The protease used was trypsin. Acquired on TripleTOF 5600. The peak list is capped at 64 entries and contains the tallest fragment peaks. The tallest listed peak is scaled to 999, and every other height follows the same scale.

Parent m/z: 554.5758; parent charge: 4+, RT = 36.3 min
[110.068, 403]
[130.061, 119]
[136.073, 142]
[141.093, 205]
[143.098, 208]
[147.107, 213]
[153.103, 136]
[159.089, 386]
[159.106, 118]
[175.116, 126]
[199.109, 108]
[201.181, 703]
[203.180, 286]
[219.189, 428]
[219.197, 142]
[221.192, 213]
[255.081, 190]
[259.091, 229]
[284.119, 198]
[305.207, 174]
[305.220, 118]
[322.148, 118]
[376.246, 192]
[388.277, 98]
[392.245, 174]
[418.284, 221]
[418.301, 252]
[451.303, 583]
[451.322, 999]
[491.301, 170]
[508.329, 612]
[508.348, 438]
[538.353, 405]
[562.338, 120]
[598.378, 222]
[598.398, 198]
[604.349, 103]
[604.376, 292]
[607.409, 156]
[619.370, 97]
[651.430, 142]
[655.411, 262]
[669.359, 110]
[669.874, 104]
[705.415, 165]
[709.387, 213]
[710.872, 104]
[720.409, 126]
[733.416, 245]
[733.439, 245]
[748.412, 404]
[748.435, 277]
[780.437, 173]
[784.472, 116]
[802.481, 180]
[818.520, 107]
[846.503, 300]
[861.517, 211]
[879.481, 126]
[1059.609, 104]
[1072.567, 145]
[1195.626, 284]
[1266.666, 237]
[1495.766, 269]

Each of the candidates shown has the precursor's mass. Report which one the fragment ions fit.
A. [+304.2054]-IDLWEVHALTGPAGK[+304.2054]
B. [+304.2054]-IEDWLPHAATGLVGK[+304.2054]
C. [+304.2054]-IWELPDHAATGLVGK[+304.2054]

Best fit: C
The number of matched b and y ions is 4 for A, 8 for B and 11 for C.

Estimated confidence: 99%
What each peak is: immonium W 159.089, b1 418.301, y1 451.322, y2 508.348, b2 604.376, y3 607.409, b9++ 669.359, a3 705.415, b10-H2O++ 710.872, b3 733.416, b4 846.503, b7 1195.626, b8 1266.666, b11 1495.766